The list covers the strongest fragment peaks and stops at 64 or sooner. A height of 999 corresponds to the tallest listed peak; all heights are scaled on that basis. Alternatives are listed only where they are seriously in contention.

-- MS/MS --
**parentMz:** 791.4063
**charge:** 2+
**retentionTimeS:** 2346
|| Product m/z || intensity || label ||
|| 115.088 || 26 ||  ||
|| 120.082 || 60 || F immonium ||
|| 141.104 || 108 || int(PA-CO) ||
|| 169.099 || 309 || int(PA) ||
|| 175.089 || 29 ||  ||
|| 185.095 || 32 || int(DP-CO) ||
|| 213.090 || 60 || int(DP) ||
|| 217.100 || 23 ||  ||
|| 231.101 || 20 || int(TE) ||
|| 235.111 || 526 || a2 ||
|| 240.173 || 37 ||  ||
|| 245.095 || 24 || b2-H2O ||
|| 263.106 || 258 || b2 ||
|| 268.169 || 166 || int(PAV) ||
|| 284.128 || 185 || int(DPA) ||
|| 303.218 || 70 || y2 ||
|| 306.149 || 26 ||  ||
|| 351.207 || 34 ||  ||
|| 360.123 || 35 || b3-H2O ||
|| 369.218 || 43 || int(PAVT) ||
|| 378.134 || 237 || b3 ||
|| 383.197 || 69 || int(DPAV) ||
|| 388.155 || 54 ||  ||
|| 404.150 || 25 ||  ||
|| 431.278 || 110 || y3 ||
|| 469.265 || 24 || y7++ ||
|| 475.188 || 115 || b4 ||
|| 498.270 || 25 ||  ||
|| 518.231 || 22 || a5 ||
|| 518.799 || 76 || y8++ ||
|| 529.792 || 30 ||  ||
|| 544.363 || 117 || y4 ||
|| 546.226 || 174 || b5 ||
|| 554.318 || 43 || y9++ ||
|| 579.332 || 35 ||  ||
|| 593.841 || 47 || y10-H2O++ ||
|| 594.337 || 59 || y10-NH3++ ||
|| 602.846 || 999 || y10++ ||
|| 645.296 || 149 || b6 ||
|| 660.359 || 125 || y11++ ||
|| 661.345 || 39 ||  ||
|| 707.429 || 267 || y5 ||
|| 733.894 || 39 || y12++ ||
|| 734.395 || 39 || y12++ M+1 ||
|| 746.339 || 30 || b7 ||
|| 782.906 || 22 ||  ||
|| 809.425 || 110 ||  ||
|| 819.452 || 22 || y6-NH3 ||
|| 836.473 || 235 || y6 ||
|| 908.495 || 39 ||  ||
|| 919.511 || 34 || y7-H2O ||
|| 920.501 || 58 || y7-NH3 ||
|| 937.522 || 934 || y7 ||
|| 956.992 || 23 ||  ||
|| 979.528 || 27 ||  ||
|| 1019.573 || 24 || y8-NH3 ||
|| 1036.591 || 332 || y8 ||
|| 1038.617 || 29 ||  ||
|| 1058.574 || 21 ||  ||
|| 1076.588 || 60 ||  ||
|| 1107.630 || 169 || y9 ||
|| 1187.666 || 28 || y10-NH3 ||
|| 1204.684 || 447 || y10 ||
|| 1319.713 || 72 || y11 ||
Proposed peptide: DFDPAVTEYIQRK - confident, 99%
Modifications: none
Matched intensity: 91%
Source protein: Fructose-1,6-bisphosphatase 1 (FBP1, P09467)
Precursor neutral mass: 1580.798 Da
Residues whose order the peaks leave open: R12-K13

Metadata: Sample origin: Homo sapiens. The proteins had been digested by trypsin. Fragmented using HCD.